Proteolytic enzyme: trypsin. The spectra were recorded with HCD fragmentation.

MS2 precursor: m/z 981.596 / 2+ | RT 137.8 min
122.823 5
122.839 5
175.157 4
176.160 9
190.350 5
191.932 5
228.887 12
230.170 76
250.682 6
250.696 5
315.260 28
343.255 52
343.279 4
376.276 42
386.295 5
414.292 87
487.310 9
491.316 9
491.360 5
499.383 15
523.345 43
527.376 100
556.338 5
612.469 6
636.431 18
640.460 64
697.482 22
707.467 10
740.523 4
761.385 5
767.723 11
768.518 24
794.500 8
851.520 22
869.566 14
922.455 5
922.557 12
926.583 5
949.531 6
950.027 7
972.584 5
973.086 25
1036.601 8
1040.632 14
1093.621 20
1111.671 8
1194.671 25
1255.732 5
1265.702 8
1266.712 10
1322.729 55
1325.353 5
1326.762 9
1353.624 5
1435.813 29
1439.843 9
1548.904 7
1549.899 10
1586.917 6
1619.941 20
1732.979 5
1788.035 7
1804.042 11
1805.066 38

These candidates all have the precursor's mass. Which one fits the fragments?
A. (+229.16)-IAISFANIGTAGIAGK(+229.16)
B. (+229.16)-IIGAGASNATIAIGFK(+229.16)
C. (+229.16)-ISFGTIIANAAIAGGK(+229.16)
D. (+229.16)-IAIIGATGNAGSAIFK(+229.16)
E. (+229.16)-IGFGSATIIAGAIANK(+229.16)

The peptide is (+229.16)-IAIIGATGNAGSAIFK(+229.16) (D).

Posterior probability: 99%
Marked peaks:
376.276: y(1)
523.345: y(2)
636.431: y(3)
707.467: y(4)
794.500: y(5)
851.520: y(6)
922.557: y(7)
1036.601: y(8)
1093.621: y(9)
1194.671: y(10)
1265.702: y(11)
1322.729: y(12)
1435.813: y(13)
1548.904: y(14)
1619.941: y(15)
343.255: b(1)
414.292: b(2)
527.376: b(3)
640.460: b(4)
697.482: b(5)
768.518: b(6)
869.566: b(7)
926.583: b(8)
1040.632: b(9)
1111.671: b(10)
1255.732: b(12)
1326.762: b(13)
1439.843: b(14)
1586.917: b(15)
315.260: a(1)
386.295: a(2)
499.383: a(3)
612.469: a(4)
740.523: a(6)
972.584: precursor-H2O++
973.086: precursor-NH3++
230.170: whole tag
1266.712: y(11) 13C
1549.899: y(14) 13C